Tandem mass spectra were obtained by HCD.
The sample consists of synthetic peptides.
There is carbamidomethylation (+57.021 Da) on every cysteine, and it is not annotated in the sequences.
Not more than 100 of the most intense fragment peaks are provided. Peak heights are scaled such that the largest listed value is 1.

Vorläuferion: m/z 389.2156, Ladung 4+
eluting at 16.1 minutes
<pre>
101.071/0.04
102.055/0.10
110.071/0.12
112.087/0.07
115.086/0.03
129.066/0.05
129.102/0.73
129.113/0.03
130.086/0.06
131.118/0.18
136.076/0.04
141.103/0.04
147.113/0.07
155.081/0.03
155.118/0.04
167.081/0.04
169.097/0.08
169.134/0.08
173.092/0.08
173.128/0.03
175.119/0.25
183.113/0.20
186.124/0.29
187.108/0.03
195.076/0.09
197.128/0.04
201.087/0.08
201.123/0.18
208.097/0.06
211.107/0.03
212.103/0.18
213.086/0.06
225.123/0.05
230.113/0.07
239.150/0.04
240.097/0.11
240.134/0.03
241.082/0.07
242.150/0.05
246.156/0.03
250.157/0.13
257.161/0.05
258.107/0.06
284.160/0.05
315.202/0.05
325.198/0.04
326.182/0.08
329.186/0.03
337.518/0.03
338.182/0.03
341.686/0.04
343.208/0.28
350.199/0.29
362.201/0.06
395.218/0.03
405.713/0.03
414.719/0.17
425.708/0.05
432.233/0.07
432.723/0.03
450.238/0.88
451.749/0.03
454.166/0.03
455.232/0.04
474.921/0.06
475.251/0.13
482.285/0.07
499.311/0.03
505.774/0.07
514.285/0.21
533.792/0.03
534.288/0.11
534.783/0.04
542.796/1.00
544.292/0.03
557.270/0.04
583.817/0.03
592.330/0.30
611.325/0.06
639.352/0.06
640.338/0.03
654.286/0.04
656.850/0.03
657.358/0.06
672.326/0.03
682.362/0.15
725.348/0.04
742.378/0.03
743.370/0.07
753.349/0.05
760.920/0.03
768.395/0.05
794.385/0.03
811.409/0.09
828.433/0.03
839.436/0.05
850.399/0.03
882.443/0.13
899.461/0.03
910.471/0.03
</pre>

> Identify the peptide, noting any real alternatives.
1) LQEVGKAEAERPAR (confidence 99%)

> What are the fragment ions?
immonium Q (101.071) | immonium E (102.055) | immonium R-NH3 (112.087) | immonium R (129.113) | int PA-CO (141.103) | int PA (169.097) | int AE-CO (173.092) | y1 (175.119) | int GK (186.124) | int AE (201.087) | b2-NH3 (225.123) | int QE-CO (230.113) | int QE-H2O (240.097) | b2 (242.150) | y2 (246.156) | y4++ (250.157) | int GKA (257.161) | int QE (258.107) | y3-H2O (325.198) | y3-NH3 (326.182) | y6-NH3++ (341.686) | y3 (343.208) | y6++ (350.199) | y10+++ (362.201) | y11+++ (395.218) | y7-H2O++ (405.713) | y7++ (414.719) | y8++ (450.238) | y4-NH3 (482.285) | y4 (499.311) | y9-NH3++ (505.774) | y9++ (514.285) | y10-H2O++ (533.792) | y10-NH3++ (534.288) | y10++ (542.796) | y11-NH3++ (583.817) | y11++ (592.330) | y5-NH3 (611.325) | y12++ (656.850) | y6-NH3 (682.362) | y7-NH3 (811.409) | y7 (828.433) | y8-NH3 (882.443) | y8 (899.461)

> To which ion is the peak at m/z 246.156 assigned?
m/z 246.156 is identified as y2, representing the last 2 residues (AR), charge 1+.